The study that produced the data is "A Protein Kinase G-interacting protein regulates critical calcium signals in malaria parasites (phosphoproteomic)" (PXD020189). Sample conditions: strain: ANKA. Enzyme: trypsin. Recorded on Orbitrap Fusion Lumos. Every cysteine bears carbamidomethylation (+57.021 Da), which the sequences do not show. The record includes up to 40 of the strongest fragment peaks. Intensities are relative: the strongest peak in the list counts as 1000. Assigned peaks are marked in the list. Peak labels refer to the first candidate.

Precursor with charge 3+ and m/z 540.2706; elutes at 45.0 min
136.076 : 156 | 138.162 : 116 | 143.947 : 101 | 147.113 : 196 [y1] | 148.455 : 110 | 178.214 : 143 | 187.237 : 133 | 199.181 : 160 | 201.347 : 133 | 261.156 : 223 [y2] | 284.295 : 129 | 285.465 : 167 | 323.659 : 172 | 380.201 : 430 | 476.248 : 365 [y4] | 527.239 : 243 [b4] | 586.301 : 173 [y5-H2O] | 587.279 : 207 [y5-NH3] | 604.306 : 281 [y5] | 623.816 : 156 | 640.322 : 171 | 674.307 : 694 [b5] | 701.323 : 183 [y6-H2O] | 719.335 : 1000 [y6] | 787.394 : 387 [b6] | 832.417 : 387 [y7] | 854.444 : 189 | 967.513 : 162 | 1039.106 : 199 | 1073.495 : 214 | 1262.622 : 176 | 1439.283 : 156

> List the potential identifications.
1) FNHQFLIDQTNNK (prob. 0.99)

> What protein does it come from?
Spindle pole body protein, putative (PBANKA_0402100, A0A509ADS7), residues 1085 to 1097.